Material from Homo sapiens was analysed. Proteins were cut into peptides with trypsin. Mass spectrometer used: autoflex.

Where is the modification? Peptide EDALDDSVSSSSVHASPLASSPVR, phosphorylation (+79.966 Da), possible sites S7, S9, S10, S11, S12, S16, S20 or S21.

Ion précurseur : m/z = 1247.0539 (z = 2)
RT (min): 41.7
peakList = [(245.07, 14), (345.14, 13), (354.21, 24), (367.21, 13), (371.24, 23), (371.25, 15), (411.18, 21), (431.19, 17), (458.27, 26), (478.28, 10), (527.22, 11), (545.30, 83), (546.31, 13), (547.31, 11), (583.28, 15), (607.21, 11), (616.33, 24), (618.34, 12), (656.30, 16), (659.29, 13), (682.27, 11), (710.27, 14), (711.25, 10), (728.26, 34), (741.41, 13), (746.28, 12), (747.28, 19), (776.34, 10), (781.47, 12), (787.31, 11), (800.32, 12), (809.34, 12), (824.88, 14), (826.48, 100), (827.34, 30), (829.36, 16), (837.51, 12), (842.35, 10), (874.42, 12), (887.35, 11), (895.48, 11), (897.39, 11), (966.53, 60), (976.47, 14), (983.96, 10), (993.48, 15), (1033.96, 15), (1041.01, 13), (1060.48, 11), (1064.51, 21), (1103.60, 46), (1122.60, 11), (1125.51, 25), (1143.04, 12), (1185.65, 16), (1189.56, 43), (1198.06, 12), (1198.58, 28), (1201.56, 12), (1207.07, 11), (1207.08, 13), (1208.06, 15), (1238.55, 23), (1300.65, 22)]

Site = S16; peptide = EDALDDSVSSSSVHAS[Phospho]PLASSPVR. When tested against y9 at 993.48, y10 at 1064.51 and y12 at 1300.65, the placement at S16 holds and the placement at S12 does not. What is seen for y5 at 545.30, y6 at 616.33 and y8 at 826.48 fits S16 and does not fit S20. The observation of y9 at 993.48, y10 at 1064.51 and y12 at 1300.65 is consistent with S16 and inconsistent with S11.

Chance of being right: 99%
Fragment ions: b2 (245.07), y3-NH3 (354.21), y3 (371.24), b4-H2O (411.18), y4 (458.27), y5 (545.30), y6 (616.33), b7-H2O (728.26), b7 (746.28), y16²⁺ (824.88), y8 (826.48), b8-H2O (827.34), y17²⁺ (874.42), y9-H3PO4 (895.48), y10-H3PO4 (966.53), y9-NH3 (976.47), y20-H3PO4²⁺ (983.96), y9 (993.48), y10 (1064.51), y11-H3PO4 (1103.60), precursor-H3PO4²⁺ (1198.06), y11 (1201.56), precursor-NH3²⁺ (1238.55), y12 (1300.65)